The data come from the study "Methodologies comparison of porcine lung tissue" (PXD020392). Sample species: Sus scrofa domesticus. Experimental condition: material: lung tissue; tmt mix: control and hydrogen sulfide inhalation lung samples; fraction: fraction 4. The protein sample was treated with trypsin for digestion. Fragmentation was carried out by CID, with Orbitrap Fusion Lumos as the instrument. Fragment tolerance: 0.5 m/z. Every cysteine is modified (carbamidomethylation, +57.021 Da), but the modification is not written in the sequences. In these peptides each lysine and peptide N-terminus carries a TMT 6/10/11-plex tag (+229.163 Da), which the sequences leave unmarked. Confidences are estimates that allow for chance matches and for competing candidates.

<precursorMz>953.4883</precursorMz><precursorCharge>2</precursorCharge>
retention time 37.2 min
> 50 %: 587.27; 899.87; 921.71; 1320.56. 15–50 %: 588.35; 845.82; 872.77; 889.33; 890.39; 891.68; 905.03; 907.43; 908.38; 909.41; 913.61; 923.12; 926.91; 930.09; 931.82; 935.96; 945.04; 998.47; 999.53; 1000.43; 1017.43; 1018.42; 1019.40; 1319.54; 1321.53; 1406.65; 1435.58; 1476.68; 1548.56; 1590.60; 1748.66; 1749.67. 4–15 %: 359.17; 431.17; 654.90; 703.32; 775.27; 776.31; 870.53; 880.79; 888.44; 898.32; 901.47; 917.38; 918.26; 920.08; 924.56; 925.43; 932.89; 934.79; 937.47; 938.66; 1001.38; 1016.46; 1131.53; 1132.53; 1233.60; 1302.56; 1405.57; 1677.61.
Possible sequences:
  ELDSTIQTTQEGQAR: 90%
Modified residues: only the fixed ones; Molecular formula: C75[13C]4H133N22[15N]O31; Calculated monoisotopic mass: 1904.9642 Da; Error: -1.1 ppm; Backbone bonds with an ion: 6 of 14; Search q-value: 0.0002; Observed mass: 1904.962 Da
Fragment matches: b1 at 359.17, y4 at 431.17, b3 at 587.27, b3 isotope at 588.35, b5 at 775.27, b6-H2O at 870.53, b6 at 888.44, b7-H2O at 998.47, b7-NH3 at 999.53, b7-NH3 isotope at 1000.43, b7 at 1016.46, y9 at 1018.42, y10 at 1131.53, y12-NH3 at 1302.56, y12 at 1319.54